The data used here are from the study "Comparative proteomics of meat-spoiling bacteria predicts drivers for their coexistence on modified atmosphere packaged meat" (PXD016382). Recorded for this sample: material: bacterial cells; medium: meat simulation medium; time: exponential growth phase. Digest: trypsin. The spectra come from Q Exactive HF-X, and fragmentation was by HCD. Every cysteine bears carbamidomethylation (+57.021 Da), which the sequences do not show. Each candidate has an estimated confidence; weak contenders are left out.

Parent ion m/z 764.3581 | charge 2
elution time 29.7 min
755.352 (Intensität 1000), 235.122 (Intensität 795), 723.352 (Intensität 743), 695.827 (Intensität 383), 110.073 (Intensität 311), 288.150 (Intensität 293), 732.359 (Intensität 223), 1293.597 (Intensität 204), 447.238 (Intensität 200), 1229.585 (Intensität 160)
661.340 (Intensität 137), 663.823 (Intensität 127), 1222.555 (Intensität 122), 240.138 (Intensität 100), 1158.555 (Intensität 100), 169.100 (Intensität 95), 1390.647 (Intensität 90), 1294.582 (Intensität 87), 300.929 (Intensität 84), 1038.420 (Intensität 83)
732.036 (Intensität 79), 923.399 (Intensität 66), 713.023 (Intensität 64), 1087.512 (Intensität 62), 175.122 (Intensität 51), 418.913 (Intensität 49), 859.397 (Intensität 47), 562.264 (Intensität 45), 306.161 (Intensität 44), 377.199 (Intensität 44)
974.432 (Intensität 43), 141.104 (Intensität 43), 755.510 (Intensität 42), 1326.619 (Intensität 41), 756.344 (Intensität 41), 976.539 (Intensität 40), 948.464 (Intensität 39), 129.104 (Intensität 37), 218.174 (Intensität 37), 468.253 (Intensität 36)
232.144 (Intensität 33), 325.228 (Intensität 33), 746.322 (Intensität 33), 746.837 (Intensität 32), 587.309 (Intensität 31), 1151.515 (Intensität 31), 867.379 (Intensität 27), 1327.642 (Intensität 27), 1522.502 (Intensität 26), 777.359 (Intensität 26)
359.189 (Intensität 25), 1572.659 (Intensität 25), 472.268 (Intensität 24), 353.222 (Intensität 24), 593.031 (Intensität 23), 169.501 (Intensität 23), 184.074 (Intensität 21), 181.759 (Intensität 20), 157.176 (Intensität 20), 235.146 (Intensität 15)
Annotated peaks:
- 175.122: y1 +R
- 232.144: y2 +G
- 447.238: y4 +NT
- 562.264: y5 +D
- 661.340: y6 +V
- 923.399: y8 +M[Oxidation]D
- 1151.515: y10 +LD
- 1222.555: y11 +A
- 1293.597: y12 +A
- 1390.647: y13 +P
- 695.827: y13++
- 235.122: b2 +HP
- 306.161: b3 +A
- 377.199: b4 +A
- 867.379: b8
- 859.397: y8-CH4SO
- 974.432: y9-CH4SO
- 1087.512: y10-CH4SO
- 1158.555: y11-CH4SO
- 663.823: y13-CH4SO++
- 288.150: b3-H2O
- 359.189: b4-H2O
- 732.359: precursor-CH4SO++
- 755.352: precursor-H2O++
- 141.104: int PA-CO
- 169.100: int PA
- 240.138: int PAA
- 353.222: int PAAL
- 468.253: int PAALD
- 110.073: immonium H
Possible identities:
  HPAALDM[Oxidation]DVDNTGR	high
Mods: oxidation on M7
Theoretical neutral mass: 1526.6784 Da
Matched intensity: 71%
Bond coverage: 10 of 13
Taxon: Brochothrix thermosphacta
Measured neutral mass: 1526.702 Da